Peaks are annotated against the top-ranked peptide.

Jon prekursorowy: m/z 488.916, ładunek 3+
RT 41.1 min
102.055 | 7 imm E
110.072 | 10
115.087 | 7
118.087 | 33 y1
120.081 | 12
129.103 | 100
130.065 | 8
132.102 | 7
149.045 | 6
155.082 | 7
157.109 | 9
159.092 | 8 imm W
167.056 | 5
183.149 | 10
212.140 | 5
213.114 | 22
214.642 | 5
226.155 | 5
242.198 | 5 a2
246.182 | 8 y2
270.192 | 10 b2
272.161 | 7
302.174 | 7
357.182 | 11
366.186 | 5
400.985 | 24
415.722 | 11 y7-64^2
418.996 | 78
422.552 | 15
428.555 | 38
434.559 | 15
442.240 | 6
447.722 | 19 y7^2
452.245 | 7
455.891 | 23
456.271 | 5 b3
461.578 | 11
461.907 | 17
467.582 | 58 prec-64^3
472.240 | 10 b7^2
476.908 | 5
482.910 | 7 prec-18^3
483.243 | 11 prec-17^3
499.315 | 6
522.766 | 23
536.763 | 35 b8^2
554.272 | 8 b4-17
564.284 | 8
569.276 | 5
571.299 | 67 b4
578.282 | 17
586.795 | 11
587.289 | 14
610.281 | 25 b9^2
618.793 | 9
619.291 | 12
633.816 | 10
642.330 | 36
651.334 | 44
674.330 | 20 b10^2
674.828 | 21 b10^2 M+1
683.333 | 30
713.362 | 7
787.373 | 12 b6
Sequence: RIWDTDREM[Oxidation]KV
Est. probability: 99%
Share of listed intensity explained: 35%
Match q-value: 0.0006
Source protein: Regulatory-associated protein of mTOR (RPTOR, Q8N122)
Location: 1148-1158
Measured neutral mass: 1463.726 Da
Residues the ladder does not order: R1-I2, T5-D6

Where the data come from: Species sampled: Homo sapiens. Sample details: strain: HAP1; material: cultured cells; extract: HLA class I immunopeptides (W6/32 immunoprecipitation). Protease treatment was omitted before the peptides were measured. Peptides were fragmented with HCD and the spectra were recorded on Q Exactive HF.